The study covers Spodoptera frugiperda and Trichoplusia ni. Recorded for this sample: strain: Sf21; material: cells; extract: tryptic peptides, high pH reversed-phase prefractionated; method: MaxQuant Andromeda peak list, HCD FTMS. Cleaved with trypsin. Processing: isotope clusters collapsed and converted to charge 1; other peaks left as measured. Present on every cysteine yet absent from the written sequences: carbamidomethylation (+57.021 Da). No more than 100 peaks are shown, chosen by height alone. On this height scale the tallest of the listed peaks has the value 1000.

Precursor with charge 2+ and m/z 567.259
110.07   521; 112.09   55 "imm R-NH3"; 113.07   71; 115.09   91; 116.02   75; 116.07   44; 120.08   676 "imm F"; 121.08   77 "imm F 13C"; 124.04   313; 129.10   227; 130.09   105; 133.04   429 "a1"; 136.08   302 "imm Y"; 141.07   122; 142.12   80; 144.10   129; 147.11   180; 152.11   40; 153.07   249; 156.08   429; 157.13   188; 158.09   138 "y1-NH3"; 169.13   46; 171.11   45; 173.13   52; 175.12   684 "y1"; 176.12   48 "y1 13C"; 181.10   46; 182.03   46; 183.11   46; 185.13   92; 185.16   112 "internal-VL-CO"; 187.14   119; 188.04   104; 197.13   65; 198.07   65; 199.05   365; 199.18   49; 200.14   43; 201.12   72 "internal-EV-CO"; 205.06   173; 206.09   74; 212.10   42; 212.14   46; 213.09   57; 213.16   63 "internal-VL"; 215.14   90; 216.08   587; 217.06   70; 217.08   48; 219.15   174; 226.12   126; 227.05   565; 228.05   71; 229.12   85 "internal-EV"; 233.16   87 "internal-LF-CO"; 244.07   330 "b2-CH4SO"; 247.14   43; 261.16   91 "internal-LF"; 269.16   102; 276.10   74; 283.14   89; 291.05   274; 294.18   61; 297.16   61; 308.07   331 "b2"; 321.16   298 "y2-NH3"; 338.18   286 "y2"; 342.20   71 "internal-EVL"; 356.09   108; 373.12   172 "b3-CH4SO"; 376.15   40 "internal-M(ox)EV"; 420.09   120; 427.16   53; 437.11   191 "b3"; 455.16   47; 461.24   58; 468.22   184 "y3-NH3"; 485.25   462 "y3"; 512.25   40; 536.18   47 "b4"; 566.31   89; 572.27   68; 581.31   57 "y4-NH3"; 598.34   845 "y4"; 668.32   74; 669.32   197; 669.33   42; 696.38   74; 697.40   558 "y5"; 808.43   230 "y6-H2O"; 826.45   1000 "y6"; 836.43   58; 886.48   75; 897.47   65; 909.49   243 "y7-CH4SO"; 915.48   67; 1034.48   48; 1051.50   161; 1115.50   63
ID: CM(ox)EVLFYR
Confidence: very strong, 99%
PTMs: oxidation on M2
Molecular formula: C50H76N12O14S2
Calculated monoisotopic mass: 1132.5045 Da
Bonds covered: 6 of 7
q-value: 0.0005
Neutral mass: 1132.503 Da